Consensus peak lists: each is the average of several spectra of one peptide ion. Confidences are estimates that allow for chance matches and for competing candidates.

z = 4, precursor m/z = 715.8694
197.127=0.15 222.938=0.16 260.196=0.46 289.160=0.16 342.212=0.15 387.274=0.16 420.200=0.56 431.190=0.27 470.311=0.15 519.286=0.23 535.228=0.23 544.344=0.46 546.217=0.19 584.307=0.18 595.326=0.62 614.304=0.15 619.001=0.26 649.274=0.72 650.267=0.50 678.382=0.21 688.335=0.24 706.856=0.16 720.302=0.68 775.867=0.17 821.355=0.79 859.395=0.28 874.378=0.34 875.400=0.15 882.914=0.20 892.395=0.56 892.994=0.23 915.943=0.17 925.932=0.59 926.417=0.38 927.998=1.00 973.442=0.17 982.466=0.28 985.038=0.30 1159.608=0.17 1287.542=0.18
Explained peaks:
289.16	y2
420.20	y3
535.23	y4
649.27	y5
650.27	y5+i
720.30	y6
821.36	y7
874.38	y8-18
892.40	y8
985.04	b18^2
1159.61	b10-17
First choice: KN(deam)VKPVHQMLHSVGLDALATANDMNR
Conf.: 85%
Alternatives: none in contention
Mods: deamidation on N2
Formula: C121H202N38O38S2
Calculated mass: 2859.4484 Da
Share of listed intensity explained: 38%
Cleavages seen: 7 of 25
Protein's organism: Escherichia coli
Order taken from the database: K1-L18, N25-R26

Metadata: Biological source: Escherichia coli. Frag. method: HCD.